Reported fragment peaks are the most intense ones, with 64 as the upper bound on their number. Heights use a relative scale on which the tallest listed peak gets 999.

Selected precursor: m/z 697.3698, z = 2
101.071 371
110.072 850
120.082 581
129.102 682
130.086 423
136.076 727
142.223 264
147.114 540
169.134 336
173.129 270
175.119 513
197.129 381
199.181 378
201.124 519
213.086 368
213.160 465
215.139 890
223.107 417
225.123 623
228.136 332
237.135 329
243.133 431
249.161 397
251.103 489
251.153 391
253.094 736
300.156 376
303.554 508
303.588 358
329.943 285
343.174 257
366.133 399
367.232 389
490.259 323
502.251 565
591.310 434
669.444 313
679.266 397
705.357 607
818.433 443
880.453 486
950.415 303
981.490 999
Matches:
* ELGLYLNTSGQAK (confidence 99%)
Chemical formula: C61H100N16O21
Calculated mass: 1392.7249 Da
Matched intensity: 42%
Bonds covered: 8 of 12
Source protein: Peroxisomal bifunctional enzyme (EHHADH, A0AAA9SND8)
Explained peaks:
981.490,y9
215.139,a2
136.076,immonium Y
129.102,y1-H2O
225.123,b2-H2O
705.357,y7
147.114,y1
201.124,y2-NH3
818.433,y8
591.310,y6
243.133,b2
130.086,y1-NH3
300.156,b3
101.071,immonium Q
490.259,y5

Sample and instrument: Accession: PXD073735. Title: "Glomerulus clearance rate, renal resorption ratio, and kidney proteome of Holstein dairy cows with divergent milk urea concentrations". The sample analysed here came from Bos taurus. Recorded for this sample: strain: German Holstein; material: kidney cortex and medulla; medium: total mixed ration, 15% crude protein. Cleaved with trypsin. The mass spectrometer was Q Exactive HF.